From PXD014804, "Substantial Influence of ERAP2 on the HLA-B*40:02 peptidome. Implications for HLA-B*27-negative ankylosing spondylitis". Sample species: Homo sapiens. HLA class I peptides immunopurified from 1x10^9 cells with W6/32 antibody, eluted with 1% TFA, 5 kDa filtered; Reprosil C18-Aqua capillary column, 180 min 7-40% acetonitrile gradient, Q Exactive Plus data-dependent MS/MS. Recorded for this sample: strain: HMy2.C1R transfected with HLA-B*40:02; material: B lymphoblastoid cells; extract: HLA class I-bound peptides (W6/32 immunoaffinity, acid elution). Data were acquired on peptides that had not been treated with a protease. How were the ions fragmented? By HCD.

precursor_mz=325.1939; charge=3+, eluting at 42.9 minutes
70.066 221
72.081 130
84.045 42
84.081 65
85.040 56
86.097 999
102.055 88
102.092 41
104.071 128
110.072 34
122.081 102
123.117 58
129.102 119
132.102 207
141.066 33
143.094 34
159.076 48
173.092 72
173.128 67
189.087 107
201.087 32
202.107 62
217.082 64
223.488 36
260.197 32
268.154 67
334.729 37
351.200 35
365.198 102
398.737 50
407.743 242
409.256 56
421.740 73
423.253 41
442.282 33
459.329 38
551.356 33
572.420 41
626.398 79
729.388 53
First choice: SEKRVELL (95%)
Elemental formula: C42H76N12O14 | Calculated monoisotopic mass: 972.5604 Da | Error: -0.5 ppm | Explained intensity: 52% | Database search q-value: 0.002 | Protein match: DNA replication licensing factor MCM4 (MCM4, P33991) | Location: 442-449 | Precursor neutral mass: 972.560 Da
Assigned peaks: imm V (72.081); imm E-18 (84.045); imm K-17 (84.081); imm L/I (86.097); imm E (102.055); y1 (132.102); b3^2 (173.092); a2 (189.087); b2 (217.082); b6^2 (365.198); b7^2 (421.740); b6 (729.388)